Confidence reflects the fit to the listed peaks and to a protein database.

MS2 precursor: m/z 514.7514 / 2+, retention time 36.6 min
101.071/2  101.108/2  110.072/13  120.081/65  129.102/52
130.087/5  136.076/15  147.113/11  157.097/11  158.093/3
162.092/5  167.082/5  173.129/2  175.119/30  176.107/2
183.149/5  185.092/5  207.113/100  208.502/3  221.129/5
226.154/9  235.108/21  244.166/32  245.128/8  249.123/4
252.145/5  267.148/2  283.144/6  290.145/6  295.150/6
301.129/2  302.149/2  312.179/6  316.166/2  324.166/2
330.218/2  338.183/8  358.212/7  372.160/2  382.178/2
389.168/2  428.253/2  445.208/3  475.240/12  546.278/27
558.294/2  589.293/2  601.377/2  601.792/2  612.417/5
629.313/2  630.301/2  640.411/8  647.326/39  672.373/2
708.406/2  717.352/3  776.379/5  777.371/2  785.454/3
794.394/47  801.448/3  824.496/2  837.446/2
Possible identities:
  SFFTAYHR | 99%
Molecular formula: C49H65N13O12; Calculated mass: 1027.4876 Da; Error: +0.7 ppm; Intensity explained: 63%; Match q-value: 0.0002; Neutral mass: 1027.488 Da
Assignments: 110.072 = imm H, 120.081 = imm F, 136.076 = imm Y, 158.093 = y1-17, 175.119 = y1, 207.113 = a2, 221.129 = int. FT-28, 235.108 = b2, 249.123 = int. FT, 295.150 = y2-17, 301.129 = int. YH, 312.179 = y2, 324.166 = y5^2, 382.178 = b3, 475.240 = y3, 546.278 = y4, 629.313 = y5-18, 630.301 = y5-17, 647.326 = y5, 776.379 = y6-18, 777.371 = y6-17, 794.394 = y6
Further peaks fit a co-eluting peptide: KVEAPFIPK, 2+, precursor 514.81. Ions: 147.113 = y1, 244.166 = y2, 428.253 = b4, 672.373 = b6, 785.454 = b7, 801.448 = y7

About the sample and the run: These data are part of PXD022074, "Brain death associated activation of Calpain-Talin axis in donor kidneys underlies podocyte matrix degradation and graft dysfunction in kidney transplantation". The sample was taken from Homo sapiens. Conditions of this sample: run type: fraction series; material: kidney cortex biopsy, pooled; fraction: gel slice 16. Digested with trypsin. Analysis was carried out on Q Exactive HF.